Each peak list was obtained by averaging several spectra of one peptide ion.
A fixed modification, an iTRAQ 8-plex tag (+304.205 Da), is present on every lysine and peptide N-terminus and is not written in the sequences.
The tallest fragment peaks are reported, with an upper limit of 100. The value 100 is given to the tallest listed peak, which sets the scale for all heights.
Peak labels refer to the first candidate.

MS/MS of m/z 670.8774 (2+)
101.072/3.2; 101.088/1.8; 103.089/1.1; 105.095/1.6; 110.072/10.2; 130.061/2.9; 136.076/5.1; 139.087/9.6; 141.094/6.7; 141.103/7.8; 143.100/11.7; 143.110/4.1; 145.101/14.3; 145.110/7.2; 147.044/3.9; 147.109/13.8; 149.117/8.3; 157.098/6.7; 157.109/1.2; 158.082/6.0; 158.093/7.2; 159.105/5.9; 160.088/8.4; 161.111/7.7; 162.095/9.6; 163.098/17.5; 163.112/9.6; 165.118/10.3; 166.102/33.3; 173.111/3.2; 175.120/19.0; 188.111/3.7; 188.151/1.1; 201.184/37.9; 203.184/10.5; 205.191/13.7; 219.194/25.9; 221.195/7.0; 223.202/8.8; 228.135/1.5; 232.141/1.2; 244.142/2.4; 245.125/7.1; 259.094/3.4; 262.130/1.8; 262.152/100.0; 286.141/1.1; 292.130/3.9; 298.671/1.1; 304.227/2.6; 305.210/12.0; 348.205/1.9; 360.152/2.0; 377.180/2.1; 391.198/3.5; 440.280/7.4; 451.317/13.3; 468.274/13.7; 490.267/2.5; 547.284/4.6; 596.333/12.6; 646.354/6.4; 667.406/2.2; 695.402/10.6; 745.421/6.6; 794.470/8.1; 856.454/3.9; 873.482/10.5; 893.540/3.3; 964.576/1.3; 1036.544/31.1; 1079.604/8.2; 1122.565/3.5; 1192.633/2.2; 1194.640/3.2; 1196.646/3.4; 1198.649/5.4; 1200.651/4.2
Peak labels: 175.120: y1 +R; 262.152: y2 +S; 377.180: y3 +D; 547.284: y5 +VA; 646.354: y6 +V; 745.421: y7 +V; 873.482: y8 +Q; 468.274: b1 +Y; 596.333: b2 +Q; 695.402: b3 +V; 794.470: b4 +V; 893.540: b5 +V; 964.576: b6 +A; 1079.604: b7 +D; 157.109: y1-H2O; 158.093: y1-NH3; 244.142: y2-H2O; 245.125: y2-NH3; 360.152: y3-NH3; 856.454: y8-NH3; 440.280: a1; 667.406: a3; 286.141: VAD internal; 101.072: imm Q; 136.076: imm Y; 305.210: intact tag
Possible peptides:
1. YQVVVADSR (prob. 0.99)
Chemical formula: C52[13C]7H97N16[15N]O18
Matched intensity: 38%
Bonds covered: 8 of 8
Protein match: Small ribosomal subunit protein bS16 (rpsP, P0A7T3)
Residues: 17-25
Species: Escherichia coli
Order taken from the database: none

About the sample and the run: Organism: Escherichia coli. Note that fragmentation was by HCD.